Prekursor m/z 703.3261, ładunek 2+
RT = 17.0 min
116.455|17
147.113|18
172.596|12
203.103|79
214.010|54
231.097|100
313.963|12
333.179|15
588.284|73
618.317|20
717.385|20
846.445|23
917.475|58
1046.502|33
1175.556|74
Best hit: TEEEAEVREGEK (confidence 99%)
Modified residues: none
Calculated monoisotopic mass: 1404.6369 Da
Precursor mass error: +0.6 ppm
From protein: Pinin (Pnn, O35691)
Position in protein: 365-376
Neutral mass: 1404.638 Da
Fragment assignments: y1 (147.113); a2 (203.103); b2 (231.097); y3 (333.179); y10 2+ (588.284); y5 (618.317); y6 (717.385); y7 (846.445); y8 (917.475); y9 (1046.502); y10 (1175.556)

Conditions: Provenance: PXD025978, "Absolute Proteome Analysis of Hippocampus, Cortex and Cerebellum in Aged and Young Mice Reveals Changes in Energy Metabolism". The origin of the sample is Mus musculus. Sample details: strain: C57BL/10J; extract: SDS lysate, MED FASP LysC and trypsin digest. For digestion, trypsin was used. Setup: Q Exactive HF, HCD.